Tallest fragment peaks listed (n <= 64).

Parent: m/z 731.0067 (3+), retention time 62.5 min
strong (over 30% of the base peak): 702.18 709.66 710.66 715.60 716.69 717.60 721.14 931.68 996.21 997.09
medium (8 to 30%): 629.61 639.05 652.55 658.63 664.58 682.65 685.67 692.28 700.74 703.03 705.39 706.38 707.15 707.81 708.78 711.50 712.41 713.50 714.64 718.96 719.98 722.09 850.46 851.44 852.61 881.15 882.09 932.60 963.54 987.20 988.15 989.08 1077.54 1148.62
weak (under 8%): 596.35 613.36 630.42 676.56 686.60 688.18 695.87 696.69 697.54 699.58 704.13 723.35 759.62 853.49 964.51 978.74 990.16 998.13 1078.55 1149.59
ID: SLETGGEFIDAAHFAYGYDK [tentative]
Ions assigned: 596.35 b12++ | 629.61 y11++ | 664.58 y18+++ or b13++ | 702.18 y19+++ | 759.62 y13++ | 852.61 y15++ | 881.15 y16++ | 931.68 y17++ | 996.21 y18++

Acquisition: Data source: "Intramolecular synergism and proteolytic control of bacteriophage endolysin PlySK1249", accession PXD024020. Organisms in this study: Streptococcus agalactiae FSL S3-026 and Streptococcus dysgalactiae subsp. equisimilis SK1249. Peptides were generated by digestion with trypsin. Fragment m/z values are accurate only to about 0.5.